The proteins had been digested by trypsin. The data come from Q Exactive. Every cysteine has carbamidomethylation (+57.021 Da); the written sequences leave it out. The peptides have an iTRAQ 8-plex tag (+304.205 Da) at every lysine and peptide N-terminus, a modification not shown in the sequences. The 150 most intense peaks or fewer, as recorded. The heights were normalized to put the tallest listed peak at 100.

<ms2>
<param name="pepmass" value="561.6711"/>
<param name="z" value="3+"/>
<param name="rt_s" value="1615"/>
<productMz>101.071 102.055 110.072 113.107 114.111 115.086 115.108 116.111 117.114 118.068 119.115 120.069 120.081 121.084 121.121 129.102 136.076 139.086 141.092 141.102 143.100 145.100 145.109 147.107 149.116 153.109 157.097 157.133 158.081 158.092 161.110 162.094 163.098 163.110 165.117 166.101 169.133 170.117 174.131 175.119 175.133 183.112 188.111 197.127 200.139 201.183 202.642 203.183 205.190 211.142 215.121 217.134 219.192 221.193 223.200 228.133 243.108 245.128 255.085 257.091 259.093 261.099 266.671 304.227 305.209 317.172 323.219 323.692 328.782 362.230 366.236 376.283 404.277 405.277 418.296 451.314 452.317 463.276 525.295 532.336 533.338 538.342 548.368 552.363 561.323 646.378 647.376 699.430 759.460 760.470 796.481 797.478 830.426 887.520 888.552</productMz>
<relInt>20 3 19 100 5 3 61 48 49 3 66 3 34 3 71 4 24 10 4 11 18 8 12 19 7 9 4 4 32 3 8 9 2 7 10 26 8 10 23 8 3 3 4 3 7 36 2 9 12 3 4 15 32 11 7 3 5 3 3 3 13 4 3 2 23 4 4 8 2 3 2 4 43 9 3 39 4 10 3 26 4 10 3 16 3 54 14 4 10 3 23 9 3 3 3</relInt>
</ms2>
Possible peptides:
* VQNIQPFTK (99%)
PTMs: only the fixed ones | Calculated mass: 1681.9977 Da | Mass error: -3.7 ppm | Intensity explained: 54% | Cleavages seen: 8 of 8 | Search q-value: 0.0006 | Protein's organism: Ctenopharyngodon idella | Residues the ladder does not order: none
Marked peaks: Imm-Q = 101.071, tag reporter = 113.107, tag reporter = 114.111, tag reporter = 115.108, tag reporter = 116.111, tag reporter = 117.114, tag reporter = 119.115, tag reporter = 121.121, whole tag = 305.209, a1+ = 376.283, b1+ = 404.277, b1+ isotope = 405.277, y1+ = 451.314, y1+ isotope = 452.317, b2+ = 532.336, b2+ isotope = 533.338, y2+ = 552.363, b3+ = 646.378, b3+ isotope = 647.376, y3+ = 699.430, b4+ = 759.460, y4+ = 796.481, y4+ isotope = 797.478, b5+ = 887.520